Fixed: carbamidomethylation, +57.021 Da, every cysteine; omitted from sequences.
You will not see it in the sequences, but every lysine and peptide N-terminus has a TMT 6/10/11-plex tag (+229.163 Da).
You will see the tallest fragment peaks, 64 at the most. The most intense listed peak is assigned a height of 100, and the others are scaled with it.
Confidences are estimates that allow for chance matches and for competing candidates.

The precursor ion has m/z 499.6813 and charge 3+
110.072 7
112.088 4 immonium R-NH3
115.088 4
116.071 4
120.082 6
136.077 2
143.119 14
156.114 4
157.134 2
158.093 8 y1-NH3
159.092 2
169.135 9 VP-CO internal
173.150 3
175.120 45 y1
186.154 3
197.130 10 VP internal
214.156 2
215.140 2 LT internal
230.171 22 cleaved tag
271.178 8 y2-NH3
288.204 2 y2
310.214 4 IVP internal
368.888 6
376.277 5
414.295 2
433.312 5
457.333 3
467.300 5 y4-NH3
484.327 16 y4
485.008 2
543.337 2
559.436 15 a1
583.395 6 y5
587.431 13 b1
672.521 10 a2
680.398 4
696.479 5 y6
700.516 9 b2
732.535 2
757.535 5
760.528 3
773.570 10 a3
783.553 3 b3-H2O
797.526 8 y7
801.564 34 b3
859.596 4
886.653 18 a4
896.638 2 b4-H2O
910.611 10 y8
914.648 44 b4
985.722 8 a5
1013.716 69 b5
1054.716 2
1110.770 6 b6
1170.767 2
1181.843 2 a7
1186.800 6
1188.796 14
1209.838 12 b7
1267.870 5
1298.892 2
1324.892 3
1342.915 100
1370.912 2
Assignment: KLTIVPVLR, probability 0.99
Molecular formula: C65[13C]8H131N15[15N]2O15 | Matched intensity: 64% | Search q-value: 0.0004 | Protein: Uracil phosphoribosyltransferase (upp, Q0KD57) | Protein positions: 77-85 | Organism: Cupriavidus necator

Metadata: Organism(s): Cupriavidus necator H16. The sample: strain: H16; material: cells. Proteins were subjected to digestion with trypsin. Acquired on Q Exactive. These are deconvoluted peaks, so an ion of higher charge, the precursor included, can appear at its 1+ m/z.